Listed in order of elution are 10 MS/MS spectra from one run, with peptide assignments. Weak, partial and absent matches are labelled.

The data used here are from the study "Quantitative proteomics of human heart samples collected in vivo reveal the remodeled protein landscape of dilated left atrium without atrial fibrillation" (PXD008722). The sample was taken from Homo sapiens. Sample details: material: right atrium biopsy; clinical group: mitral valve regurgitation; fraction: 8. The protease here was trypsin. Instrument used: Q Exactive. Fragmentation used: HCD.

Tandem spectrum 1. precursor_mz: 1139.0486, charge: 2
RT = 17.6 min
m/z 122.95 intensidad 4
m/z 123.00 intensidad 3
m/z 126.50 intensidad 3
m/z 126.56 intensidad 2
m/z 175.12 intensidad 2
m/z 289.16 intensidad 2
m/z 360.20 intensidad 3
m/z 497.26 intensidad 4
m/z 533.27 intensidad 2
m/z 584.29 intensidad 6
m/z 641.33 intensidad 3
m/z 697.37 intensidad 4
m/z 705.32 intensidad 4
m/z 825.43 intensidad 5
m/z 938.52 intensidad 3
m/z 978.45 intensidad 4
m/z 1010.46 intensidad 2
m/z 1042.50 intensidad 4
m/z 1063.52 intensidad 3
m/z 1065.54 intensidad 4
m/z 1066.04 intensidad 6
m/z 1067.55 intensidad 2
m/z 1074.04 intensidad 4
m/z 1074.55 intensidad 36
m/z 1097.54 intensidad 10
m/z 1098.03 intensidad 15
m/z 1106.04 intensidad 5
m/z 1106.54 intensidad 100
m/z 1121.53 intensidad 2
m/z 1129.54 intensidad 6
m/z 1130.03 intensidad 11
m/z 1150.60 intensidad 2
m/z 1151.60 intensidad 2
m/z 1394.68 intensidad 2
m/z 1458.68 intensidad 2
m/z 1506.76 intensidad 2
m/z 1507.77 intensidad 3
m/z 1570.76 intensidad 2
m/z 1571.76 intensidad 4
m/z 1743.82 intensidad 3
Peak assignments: -
Shortlist: no peptide assigned

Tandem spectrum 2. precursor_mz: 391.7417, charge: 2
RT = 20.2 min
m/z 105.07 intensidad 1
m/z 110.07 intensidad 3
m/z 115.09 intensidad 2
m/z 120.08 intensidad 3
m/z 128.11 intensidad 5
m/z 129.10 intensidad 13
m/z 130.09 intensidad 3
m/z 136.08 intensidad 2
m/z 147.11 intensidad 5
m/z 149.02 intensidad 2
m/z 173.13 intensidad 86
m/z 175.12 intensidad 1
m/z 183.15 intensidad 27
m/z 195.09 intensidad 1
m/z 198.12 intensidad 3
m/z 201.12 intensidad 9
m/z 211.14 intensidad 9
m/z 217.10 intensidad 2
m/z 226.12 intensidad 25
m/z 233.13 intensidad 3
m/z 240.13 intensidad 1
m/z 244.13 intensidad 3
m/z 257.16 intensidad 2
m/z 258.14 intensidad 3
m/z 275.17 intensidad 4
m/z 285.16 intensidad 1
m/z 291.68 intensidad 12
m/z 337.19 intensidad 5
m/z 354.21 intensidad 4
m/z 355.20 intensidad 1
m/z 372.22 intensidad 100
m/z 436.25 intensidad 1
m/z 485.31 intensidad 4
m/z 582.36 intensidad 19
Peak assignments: -
Shortlist: no reliable match

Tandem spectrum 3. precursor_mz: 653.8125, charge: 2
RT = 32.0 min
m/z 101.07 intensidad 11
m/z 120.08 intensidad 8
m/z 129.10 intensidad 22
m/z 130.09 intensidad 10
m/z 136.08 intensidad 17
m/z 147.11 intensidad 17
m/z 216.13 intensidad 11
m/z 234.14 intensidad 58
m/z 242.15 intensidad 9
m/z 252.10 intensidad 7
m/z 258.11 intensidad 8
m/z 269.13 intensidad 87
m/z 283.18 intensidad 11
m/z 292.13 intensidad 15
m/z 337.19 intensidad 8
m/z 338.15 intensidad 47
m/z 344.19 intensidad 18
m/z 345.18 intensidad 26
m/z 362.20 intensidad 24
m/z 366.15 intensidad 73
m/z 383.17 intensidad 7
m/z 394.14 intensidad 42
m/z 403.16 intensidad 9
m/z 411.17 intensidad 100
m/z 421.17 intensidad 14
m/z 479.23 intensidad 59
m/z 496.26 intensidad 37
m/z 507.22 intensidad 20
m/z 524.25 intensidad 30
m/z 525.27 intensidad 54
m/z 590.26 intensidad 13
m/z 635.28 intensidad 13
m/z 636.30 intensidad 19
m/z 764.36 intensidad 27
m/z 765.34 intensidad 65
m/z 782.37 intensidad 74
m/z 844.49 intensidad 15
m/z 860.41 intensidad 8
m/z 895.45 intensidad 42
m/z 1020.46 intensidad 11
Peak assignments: -
Shortlist: not identified

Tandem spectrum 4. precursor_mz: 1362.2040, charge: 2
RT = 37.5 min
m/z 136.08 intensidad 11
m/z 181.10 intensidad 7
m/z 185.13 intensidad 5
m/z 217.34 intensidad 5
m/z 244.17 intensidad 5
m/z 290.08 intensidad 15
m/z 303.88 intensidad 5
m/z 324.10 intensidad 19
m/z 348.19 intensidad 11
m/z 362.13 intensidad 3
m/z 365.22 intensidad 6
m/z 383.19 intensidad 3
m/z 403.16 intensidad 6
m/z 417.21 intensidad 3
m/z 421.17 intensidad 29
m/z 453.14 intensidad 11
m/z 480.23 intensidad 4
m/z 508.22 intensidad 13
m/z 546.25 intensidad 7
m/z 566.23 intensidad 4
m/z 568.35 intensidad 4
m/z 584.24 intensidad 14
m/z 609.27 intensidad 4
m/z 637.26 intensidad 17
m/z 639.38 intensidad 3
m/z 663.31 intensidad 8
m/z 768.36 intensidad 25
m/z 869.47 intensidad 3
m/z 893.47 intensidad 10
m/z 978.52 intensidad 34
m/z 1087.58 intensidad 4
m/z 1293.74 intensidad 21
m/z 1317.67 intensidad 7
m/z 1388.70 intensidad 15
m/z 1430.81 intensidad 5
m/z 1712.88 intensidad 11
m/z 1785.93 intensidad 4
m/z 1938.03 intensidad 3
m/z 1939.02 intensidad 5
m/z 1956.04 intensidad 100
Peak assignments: -
Shortlist: no reliable match

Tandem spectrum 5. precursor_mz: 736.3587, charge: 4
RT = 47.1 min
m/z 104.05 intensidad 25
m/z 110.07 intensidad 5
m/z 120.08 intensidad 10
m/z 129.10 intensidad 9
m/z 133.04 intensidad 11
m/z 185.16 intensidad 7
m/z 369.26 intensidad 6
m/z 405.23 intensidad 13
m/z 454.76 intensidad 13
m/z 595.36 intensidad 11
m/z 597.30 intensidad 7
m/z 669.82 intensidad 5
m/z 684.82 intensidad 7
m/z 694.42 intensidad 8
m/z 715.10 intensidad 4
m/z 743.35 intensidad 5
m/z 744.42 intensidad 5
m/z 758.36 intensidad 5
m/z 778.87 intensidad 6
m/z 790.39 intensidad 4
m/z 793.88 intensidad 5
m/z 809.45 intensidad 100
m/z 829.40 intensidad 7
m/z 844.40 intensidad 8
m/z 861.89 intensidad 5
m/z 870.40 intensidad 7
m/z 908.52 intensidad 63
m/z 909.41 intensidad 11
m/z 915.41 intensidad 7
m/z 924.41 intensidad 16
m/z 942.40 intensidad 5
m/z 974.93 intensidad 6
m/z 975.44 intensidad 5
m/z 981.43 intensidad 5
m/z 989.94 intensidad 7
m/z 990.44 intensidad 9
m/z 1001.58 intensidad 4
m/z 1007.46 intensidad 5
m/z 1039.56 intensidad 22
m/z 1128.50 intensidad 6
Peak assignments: -
Shortlist: no confident match

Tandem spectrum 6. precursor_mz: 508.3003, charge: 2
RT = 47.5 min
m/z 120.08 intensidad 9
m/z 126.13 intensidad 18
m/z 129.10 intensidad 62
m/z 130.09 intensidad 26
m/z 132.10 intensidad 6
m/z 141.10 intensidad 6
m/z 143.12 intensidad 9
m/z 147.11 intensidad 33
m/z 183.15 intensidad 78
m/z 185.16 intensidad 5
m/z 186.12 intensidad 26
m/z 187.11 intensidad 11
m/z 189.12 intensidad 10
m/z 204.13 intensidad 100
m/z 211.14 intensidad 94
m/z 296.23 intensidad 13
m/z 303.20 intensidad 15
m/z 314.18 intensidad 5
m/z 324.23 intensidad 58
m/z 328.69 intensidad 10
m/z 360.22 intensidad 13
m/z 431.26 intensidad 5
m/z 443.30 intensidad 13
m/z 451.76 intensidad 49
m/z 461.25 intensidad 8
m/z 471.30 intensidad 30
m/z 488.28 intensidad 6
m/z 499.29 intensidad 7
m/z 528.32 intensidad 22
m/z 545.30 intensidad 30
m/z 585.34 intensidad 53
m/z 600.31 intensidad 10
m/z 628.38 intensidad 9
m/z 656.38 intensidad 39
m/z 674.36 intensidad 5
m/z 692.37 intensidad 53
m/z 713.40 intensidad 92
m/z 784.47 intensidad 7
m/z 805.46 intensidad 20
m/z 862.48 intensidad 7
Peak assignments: -
Shortlist: unidentified

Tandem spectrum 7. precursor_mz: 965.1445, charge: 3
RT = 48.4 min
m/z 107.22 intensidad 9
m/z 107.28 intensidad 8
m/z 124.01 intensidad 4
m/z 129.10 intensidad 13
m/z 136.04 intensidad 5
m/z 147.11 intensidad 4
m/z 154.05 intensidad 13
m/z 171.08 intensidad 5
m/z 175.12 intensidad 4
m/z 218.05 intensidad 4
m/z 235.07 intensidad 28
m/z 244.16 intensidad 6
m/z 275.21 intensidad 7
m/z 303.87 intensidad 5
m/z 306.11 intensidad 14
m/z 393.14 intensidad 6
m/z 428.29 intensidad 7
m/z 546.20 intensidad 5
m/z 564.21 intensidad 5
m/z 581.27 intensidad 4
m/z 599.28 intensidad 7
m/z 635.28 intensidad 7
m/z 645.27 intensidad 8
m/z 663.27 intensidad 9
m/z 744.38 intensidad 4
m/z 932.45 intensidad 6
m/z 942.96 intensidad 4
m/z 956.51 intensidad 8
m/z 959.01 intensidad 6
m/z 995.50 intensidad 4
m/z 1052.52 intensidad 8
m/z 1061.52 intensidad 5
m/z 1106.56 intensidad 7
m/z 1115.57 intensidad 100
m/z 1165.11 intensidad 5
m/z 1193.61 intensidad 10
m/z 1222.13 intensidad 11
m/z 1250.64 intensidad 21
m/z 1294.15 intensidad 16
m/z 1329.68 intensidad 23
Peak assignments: -
Shortlist: no confident match

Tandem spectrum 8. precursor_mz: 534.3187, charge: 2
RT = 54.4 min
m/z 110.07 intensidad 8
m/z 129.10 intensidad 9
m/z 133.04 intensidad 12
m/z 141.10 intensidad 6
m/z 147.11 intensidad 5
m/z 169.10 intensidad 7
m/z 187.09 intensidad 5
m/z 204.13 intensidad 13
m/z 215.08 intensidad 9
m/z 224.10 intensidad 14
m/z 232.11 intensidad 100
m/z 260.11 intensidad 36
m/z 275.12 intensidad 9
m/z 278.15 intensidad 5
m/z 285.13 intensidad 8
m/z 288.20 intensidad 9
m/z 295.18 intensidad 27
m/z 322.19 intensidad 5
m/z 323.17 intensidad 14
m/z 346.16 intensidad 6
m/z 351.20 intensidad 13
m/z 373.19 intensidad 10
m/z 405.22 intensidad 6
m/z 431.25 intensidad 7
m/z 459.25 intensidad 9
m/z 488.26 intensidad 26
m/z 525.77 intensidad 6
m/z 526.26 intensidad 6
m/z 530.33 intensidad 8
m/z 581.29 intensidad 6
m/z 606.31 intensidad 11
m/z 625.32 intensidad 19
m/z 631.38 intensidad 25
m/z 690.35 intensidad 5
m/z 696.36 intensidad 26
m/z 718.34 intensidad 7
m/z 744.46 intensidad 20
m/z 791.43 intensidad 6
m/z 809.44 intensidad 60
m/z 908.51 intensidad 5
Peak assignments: -
Shortlist: no reliable match

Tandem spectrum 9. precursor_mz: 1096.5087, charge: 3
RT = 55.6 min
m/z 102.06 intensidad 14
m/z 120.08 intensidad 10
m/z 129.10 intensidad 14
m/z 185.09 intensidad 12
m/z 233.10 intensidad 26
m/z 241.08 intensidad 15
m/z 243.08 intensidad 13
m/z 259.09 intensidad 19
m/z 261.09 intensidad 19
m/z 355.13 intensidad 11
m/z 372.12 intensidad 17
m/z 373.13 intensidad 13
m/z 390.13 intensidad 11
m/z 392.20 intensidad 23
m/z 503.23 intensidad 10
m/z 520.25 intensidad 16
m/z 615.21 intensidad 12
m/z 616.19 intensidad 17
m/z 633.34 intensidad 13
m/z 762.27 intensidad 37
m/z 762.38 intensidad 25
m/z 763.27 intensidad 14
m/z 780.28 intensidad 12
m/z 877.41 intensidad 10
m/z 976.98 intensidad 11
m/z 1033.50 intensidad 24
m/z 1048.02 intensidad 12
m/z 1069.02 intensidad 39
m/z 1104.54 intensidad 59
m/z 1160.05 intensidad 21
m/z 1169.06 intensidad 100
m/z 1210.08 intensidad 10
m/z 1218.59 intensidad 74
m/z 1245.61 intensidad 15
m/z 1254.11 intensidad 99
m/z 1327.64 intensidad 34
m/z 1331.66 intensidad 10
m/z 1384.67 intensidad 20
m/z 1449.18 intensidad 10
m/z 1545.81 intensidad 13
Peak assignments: -
Shortlist: none found

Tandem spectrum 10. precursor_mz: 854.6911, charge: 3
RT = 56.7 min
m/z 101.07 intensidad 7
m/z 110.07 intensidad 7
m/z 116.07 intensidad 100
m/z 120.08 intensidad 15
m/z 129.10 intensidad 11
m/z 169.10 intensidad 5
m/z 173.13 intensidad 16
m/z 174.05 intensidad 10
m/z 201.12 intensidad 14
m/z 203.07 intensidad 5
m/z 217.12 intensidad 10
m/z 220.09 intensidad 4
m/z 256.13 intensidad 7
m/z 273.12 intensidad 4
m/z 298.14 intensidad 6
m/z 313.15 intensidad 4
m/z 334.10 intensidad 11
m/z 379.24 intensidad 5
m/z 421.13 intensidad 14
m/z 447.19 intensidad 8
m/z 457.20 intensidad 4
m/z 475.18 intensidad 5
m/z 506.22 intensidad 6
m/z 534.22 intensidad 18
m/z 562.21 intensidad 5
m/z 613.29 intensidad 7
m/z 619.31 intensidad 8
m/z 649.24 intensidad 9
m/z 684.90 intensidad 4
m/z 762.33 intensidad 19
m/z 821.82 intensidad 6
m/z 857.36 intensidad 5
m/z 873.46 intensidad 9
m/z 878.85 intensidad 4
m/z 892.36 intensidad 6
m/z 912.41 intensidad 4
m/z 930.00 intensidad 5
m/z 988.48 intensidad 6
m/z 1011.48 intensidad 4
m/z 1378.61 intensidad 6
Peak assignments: -
Shortlist: no reliable match